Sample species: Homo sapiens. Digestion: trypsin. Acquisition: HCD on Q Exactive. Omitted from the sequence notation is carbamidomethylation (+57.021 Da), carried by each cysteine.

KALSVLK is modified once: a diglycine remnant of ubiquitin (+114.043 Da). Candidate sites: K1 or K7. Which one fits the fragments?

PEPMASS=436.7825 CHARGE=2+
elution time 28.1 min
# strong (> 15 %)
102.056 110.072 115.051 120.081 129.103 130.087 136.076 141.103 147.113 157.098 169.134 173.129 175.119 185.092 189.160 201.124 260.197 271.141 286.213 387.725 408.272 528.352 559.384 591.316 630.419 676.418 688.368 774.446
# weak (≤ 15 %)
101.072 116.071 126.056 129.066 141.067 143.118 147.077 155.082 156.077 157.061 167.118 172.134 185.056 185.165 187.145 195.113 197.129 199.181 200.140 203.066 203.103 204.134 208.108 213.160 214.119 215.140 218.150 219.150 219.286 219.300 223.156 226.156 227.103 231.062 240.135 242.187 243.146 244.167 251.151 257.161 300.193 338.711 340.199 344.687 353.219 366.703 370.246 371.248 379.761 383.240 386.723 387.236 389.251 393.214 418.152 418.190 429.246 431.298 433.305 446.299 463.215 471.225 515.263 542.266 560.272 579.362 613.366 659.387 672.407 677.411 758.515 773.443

Result: site K1, K[GG]ALSVLK. The ion evidence from y1 at 147.113, y2 at 260.197 and y5 at 559.384 matches a modified K1 and not a modification on K7.

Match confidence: almost certain
Annotation: [(129.103, "y1-H2O"), (130.087, "y1-NH3"), (147.113, "y1"), (215.140, "y4-NH3 2+"), (242.187, "y2-H2O"), (260.197, "y2"), (446.299, "y4"), (559.384, "y5"), (613.366, "b5"), (630.419, "y6")]